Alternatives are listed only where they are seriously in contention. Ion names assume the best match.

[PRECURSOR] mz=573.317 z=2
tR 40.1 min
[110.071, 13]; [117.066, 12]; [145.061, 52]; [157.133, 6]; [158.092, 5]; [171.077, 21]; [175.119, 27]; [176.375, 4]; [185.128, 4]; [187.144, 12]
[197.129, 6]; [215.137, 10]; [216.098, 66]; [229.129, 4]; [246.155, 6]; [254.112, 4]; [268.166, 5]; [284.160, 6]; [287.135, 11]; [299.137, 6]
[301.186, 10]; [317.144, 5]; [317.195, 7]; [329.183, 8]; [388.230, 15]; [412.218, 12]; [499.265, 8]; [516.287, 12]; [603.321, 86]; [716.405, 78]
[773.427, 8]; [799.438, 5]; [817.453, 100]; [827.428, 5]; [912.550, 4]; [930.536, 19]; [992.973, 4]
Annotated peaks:
- 117.066: a2
- 145.061: b2
- 157.133: internal AL-CO
- 158.092: y1-NH3
- 175.119: y1
- 185.128: internal AL
- 187.144: internal LT-CO
- 197.129: internal LT-H2O
- 215.137: internal LT
- 216.098: b3
- 229.129: y2-NH3
- 246.155: y2
- 287.135: internal SQA
- 301.186: a4
- 317.195: y3
- 329.183: b4
- 388.230: y4
- 412.218: b5-H2O
- 499.265: y5-NH3
- 516.287: y5
- 603.321: y6
- 716.405: y7
- 799.438: y8-H2O
- 817.453: y8
- 930.536: y9
Match: SGALTLSQAAAR
ID confidence: very strong
Not ruled out: nothing close
PTMs: none; Chemical formula: C47H84N16O17; Calculated monoisotopic mass: 1144.6200 Da; Intensity explained: 87%; Bonds covered: 10 of 11; Protein's organism: Haloferax volcanii

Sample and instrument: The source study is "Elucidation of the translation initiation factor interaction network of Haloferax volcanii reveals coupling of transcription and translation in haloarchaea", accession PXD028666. Origin (species): Haloferax volcanii. Recorded for this sample: material: cytoplasmic extract, nickel affinity eluate; extract: His6-tag co-affinity isolation, tryptic digest. For digestion, trypsin was used. Spectra were acquired by HCD fragmentation; the instrument was LTQ Orbitrap Velos.